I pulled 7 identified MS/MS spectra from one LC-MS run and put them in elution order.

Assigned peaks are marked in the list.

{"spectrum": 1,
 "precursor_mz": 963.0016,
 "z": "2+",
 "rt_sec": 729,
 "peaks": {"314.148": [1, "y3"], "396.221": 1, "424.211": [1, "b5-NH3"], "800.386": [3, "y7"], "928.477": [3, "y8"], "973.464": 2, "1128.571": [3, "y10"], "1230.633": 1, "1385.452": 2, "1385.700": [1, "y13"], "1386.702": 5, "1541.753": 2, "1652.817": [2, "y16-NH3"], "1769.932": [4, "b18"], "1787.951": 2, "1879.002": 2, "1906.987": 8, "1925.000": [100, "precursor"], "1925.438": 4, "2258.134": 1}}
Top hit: GVVQGVASVAEKTKEQASH
Conf.: 90%
Explained intensity: 80%; Source protein: Beta-synuclein (Sncb, Q91ZZ3); Taxon: Mus musculus

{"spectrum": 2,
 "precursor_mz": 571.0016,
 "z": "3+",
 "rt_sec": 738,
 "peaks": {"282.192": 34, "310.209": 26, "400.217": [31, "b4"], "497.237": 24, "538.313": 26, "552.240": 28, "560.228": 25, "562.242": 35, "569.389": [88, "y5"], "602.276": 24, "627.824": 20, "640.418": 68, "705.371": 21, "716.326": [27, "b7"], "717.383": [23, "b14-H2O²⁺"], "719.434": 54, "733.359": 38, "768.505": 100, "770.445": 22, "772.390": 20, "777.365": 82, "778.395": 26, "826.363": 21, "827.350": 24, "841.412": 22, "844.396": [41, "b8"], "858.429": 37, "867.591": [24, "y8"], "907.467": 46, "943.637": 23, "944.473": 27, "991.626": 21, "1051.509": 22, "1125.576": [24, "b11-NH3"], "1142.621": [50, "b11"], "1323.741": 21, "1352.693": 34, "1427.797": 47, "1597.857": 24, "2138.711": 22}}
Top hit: VGKDMANQVKAPLVLK
Conf.: 90%
Explained intensity: 22%; Source protein: Parkinson disease protein 7 homolog (Park7, Q99LX0); Taxon: Mus musculus

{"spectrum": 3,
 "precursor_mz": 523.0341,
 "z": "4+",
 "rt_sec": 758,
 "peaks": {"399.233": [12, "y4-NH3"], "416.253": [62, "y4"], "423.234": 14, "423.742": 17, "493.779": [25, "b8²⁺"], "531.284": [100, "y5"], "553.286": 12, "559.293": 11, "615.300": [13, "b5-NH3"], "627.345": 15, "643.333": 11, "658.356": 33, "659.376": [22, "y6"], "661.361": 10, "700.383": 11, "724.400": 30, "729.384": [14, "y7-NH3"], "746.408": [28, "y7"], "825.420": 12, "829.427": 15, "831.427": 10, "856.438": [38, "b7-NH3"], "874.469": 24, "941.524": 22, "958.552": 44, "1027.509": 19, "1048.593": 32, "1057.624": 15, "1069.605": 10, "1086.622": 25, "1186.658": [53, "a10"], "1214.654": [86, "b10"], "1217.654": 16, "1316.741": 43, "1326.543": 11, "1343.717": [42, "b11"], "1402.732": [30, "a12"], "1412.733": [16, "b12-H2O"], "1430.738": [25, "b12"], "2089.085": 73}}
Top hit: STRRMLQLVEESKDAGIR
Conf.: 90%
Explained intensity: 51%; Source protein: Synaptosomal-associated protein 25 (Snap25, P60879); Taxon: Mus musculus

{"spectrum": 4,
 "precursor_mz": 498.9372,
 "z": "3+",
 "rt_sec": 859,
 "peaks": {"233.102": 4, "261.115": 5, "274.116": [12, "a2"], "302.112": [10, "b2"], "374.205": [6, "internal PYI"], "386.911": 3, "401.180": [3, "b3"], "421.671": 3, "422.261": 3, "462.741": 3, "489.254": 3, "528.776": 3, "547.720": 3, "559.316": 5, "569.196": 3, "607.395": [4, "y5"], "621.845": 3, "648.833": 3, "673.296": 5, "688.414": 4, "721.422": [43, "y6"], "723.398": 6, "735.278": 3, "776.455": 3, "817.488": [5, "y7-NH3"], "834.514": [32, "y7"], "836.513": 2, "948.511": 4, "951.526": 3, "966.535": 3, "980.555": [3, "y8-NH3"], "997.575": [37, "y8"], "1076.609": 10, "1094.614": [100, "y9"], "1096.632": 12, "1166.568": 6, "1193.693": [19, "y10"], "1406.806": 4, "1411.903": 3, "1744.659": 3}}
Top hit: DWVPYINGKFKK
Conf.: 99%
Explained intensity: 71%; Source protein: Cytochrome b-c1 complex subunit 10 (Uqcr11, Q9CPX8); Taxon: Mus musculus

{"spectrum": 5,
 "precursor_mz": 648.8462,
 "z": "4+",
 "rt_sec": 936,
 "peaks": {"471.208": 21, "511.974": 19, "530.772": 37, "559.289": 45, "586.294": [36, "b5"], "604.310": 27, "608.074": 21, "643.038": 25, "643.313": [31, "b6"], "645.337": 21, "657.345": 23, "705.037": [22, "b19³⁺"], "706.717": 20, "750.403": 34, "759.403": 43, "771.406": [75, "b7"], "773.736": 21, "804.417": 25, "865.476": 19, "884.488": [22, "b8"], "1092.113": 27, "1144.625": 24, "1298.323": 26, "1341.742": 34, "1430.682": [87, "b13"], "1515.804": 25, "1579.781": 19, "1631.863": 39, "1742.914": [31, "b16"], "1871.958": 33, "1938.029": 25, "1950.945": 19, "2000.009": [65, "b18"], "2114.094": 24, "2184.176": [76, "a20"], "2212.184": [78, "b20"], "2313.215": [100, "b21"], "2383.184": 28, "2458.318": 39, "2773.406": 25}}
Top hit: NIRSDGKISEQSDAKLKEIVTNF
Conf.: 90%
Explained intensity: 44%; Source protein: ATP synthase F(1) complex subunit alpha, mitochondrial (Atp5f1a, Q03265); Taxon: Mus musculus

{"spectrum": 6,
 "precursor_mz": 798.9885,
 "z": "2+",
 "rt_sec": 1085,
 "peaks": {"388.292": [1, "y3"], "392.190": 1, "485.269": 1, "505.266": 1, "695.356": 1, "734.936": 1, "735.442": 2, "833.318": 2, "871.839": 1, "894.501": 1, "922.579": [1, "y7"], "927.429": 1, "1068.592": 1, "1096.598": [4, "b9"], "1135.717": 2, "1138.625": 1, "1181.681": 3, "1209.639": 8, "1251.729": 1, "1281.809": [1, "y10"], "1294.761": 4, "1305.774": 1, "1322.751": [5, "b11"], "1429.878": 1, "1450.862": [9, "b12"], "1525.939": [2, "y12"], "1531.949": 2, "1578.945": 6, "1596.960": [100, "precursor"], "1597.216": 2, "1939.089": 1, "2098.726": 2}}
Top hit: APFFIVRHQLLKK
Conf.: 90%
Explained intensity: 72%; Source protein: Cytochrome c oxidase subunit 7C, mitochondrial (Cox7c, P17665); Taxon: Mus musculus

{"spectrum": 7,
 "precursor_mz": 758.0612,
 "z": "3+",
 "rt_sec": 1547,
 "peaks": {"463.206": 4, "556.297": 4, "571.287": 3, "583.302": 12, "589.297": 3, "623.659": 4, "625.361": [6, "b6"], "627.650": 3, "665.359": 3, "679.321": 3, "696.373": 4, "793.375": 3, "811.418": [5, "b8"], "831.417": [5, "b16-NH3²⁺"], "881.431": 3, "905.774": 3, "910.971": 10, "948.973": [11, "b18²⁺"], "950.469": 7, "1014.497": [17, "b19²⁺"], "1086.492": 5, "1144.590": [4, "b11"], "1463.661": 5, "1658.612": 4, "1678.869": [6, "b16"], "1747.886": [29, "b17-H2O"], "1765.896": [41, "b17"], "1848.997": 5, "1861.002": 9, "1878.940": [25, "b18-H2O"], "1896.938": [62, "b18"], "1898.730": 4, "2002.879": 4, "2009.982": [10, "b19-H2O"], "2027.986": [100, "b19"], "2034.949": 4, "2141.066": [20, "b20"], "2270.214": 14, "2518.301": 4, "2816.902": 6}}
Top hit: PSAKQLADIGYKTFSASMMLL
Conf.: 90%
Explained intensity: 72%; Source protein: Cytochrome c oxidase assembly protein COX14 (Cox14, Q8BH51); Taxon: Mus musculus

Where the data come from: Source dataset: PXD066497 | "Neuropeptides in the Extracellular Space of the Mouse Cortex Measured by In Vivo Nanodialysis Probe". The biological material was derived from Mus musculus. The workflow contained no protease digestion step. Source instrument: timsTOF Pro.